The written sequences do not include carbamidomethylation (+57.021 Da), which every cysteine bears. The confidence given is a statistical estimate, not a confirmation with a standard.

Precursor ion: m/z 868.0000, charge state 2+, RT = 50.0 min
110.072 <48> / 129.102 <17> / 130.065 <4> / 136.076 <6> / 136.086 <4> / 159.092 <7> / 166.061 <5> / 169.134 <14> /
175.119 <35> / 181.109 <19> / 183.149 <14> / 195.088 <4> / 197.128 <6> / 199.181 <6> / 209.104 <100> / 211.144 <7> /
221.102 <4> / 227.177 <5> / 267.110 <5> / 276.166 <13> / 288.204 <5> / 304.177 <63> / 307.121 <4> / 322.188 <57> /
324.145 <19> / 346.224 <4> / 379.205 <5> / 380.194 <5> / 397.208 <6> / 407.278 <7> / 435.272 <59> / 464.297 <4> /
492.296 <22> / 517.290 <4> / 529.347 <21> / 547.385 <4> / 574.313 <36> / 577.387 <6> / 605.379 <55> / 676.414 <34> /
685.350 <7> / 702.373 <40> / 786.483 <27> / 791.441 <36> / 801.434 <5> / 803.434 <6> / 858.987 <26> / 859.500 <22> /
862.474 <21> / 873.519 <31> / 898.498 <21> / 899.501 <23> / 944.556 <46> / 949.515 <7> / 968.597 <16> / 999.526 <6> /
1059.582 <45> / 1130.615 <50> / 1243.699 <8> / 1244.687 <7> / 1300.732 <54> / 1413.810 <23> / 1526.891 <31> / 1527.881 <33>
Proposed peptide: HALLGLADASGSIQLLR
Match confidence: almost certain
PTMs: none
Formula: C76H131N23O23
Calculated mass: 1733.9788 Da
Explained intensity: 71%
Bond coverage: 12 of 16
Protein's organism: Homo sapiens
Order taken from the database: H1-A2, G11-I13, Q14-L15
Peak labels: y1 (175.119); y2 (288.204); y4 (529.347); y7 (786.483); y8 (873.519); y9 (944.556); y10 (1059.582); y11 (1130.615); y12 (1243.699); y13 (1300.732); y14 (1413.810); y15 (1526.891); b2 (209.104); b3 (322.188); b4 (435.272); b5 (492.296); b6 (605.379); b7 (676.414); b8 (791.441); b9 (862.474); b10 (949.515); b3-18 (304.177); a2 (181.109); a4 (407.278); a5 (464.297); a6 (577.387); prec-18(2+) (858.987); int. LL-28 (199.181); int. LL (227.177); imm H (110.072)

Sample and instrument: Source species: Homo sapiens. The fragmentation method was HCD.